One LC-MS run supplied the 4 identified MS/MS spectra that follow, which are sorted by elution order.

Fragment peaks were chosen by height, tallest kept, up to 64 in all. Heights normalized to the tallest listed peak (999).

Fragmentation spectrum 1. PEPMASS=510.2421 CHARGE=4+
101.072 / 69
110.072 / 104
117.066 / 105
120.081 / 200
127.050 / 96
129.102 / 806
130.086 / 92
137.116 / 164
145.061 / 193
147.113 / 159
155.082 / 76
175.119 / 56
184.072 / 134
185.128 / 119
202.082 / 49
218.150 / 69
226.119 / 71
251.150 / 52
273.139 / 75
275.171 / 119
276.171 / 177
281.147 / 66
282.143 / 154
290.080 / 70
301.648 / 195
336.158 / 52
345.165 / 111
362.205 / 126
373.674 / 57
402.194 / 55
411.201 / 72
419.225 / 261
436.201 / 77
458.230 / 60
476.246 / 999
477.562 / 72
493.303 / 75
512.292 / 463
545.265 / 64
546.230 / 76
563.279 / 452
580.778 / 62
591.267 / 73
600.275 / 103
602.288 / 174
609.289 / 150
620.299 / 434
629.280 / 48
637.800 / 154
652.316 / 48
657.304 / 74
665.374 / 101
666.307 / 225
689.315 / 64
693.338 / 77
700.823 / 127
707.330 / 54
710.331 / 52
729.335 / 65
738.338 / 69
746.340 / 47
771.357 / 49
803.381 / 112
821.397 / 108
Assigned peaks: {"147.11": "y1", "218.15": "y2", "275.17": "y3", "362.21": "y4", "419.23": "y5", "476.25": "y6", "563.28": "y7", "282.14": "y7++", "620.30": "y8", "707.33": "y9", "276.17": "b2", "436.20": "b3", "693.34": "b5", "821.40": "b6", "411.20": "b6++", "580.78": "b11++", "609.29": "b12++", "637.80": "b13++", "666.31": "b14++", "738.34": "b16++", "129.10": "y1-H2O", "130.09": "y1-NH3", "402.19": "y5-NH3", "458.23": "y6-H2O", "545.27": "y7-H2O", "273.14": "y7-H2O++", "602.29": "y8-H2O", "301.65": "y8-H2O++", "689.32": "y9-H2O", "345.17": "y9-H2O++", "746.34": "y10-H2O", "373.67": "y10-H2O++", "803.38": "b6-H2O", "629.28": "b13-NH3++", "657.30": "b14-H2O++", "700.82": "b15-H2O++", "729.34": "b16-H2O++", "117.07": "int. GS-CO", "127.05": "int. GS-H2O", "145.06": "int. GS", "155.08": "int. PG", "184.07": "int. GGS-H2O", "202.08": "int. GGS", "226.12": "int. QP", "290.08": "int. C[Carbamidomethyl]E", "546.23": "int. C[Carbamidomethyl]EKQ", "101.07": "imm Q", "120.08": "imm F"}
Potential peptides:
* FKC[Carbamidomethyl]EKQPGAGGGGGSGSGGSGAK	confident, 99%
Formula: C82H132N28O31S; Intensity explained: 82%; Source protein: Hepatocyte nuclear factor 3-alpha (FOXA1, P55317); Order not shown by the fragments: F1-K2, E4-K5, P7-G11

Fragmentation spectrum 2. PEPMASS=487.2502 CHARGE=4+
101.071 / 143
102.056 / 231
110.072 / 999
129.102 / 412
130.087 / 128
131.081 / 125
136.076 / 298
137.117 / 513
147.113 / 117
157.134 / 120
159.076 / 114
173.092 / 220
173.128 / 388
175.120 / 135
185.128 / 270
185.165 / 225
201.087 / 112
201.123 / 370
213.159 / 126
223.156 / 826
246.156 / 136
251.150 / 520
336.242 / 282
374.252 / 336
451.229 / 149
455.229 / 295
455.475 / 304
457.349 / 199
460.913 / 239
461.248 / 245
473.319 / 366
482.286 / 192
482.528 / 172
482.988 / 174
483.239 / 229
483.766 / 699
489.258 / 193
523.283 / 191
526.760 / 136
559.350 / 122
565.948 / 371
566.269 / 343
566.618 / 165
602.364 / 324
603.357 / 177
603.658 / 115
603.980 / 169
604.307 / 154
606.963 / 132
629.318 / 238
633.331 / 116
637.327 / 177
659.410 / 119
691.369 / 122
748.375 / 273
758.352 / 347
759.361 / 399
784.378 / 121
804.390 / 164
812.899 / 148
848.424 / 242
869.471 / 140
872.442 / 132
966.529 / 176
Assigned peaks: {"147.11": "y1", "374.25": "y3", "473.32": "y4", "602.36": "y5", "460.91": "y11+++", "748.38": "y12++", "812.90": "y13++", "848.42": "y14++", "565.95": "y14+++", "251.15": "b2", "451.23": "b4", "526.76": "b9++", "129.10": "y1-H2O", "130.09": "y1-NH3", "804.39": "y13-NH3++", "223.16": "a2", "482.99": "parent-NH3++++", "102.06": "imm E", "110.07": "imm H", "136.08": "imm Y", "461.25": "y11+++ iso1", "483.24": "parent-NH3++++ iso1"}
Potential peptides:
* HIAEDSDRKYEEVARK	confident, 99%
Formula: C82H132N26O29; Intensity explained: 44%; Source protein: Tropomyosin beta chain (TPM2, P07951); Order not shown by the fragments: H1-I2, S6-K9, Y10-E11, A14-R15

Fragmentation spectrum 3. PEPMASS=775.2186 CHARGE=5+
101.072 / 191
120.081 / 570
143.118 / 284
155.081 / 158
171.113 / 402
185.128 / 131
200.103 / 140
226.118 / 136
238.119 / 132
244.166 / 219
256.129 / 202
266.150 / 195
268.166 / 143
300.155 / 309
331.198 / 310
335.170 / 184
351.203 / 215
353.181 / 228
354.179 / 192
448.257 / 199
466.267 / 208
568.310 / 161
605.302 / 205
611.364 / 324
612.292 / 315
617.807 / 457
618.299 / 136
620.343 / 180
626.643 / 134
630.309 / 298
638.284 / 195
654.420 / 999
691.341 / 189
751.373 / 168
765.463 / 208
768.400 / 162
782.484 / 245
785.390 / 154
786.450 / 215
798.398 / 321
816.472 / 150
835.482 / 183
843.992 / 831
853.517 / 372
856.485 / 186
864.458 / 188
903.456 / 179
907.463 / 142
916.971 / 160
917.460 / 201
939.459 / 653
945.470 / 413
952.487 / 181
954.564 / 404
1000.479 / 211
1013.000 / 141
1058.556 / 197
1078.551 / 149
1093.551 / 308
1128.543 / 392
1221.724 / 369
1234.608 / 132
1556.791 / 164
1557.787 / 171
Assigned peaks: {"244.17": "y2", "331.20": "y3", "654.42": "y6", "782.48": "y7", "853.52": "y8", "954.56": "y9", "1221.72": "y12", "611.36": "y12++", "843.99": "y17++", "256.13": "b3", "630.31": "b7", "798.40": "b9", "945.47": "b10", "1058.56": "b11", "916.97": "b19++", "1093.55": "b22++", "835.48": "y17-NH3++", "238.12": "b3-H2O", "143.12": "int. GL-CO", "155.08": "int. PG", "171.11": "int. GL", "200.10": "int. AQ", "226.12": "int. PQ", "266.15": "int. PPA", "268.17": "int. LPG", "300.16": "int. PTT", "353.18": "int. PPAS", "354.18": "int. PQQ", "466.27": "int. PPASL", "568.31": "int. PGLTAQ", "605.30": "int. PPGPQQ", "101.07": "imm Q", "120.08": "imm F"}
Potential peptides:
* SPASSSLPAFLPTTHSPPGPQQPPASLPGLTAQPLLSPK	fairly confident, 90%
Formula: C176H279N45O53; Intensity explained: 60%; Source protein: Tensin-1 (TNS1, Q9HBL0); Order not shown by the fragments: S1-A3, S4-L7, P8-A9, P12-G19, P20-Q22, P23-L27, P28-L30, P34-L36, P38-K39

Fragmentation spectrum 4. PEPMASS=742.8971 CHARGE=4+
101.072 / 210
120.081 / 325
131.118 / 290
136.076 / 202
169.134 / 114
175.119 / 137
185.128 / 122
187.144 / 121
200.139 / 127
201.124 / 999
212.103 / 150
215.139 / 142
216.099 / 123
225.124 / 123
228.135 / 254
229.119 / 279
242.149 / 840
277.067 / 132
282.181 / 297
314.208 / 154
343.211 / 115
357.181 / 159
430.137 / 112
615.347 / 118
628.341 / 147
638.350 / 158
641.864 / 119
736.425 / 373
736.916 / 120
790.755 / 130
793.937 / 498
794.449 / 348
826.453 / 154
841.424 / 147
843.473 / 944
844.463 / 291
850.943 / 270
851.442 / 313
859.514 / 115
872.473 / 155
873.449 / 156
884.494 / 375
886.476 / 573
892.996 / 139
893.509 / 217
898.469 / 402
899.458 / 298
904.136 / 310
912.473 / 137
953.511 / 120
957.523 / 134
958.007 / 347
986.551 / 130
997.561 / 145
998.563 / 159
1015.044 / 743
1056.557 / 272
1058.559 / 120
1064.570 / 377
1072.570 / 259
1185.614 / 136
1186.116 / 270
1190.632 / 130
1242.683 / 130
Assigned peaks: {"175.12": "y1", "736.43": "y12++", "793.94": "y13++", "843.47": "y14++", "893.00": "y15++", "957.52": "y16++", "1015.04": "y17++", "1064.57": "y18++", "1185.61": "y20++", "790.76": "y20+++", "242.15": "b2", "841.42": "b7", "851.44": "b22+++", "884.49": "y15-NH3++", "225.12": "b2-NH3", "101.07": "imm Q", "1186.12": "y20++ iso1"}
Potential peptides:
* LQQTQNQVDEVVDIMRVNVDKVLER	fairly confident, 90%
Formula: C125H214N38O43S; Intensity explained: 37%; Source protein: Vesicle-associated membrane protein 3 (VAMP3, Q15836); Order not shown by the fragments: L1-Q2, Q3-Q5, N6-Q7, I14-V22, L23-E24

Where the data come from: This sample is of Homo sapiens origin. Sample details: material: prostate tissue, FFPE radical prostatectomy; extract: whole cell protein extract, FASP digest; method: super-SILAC spike-in, SAX fractionation, Q Exactive. Proteins were subjected to digestion with trypsin. Dissociation method: HCD.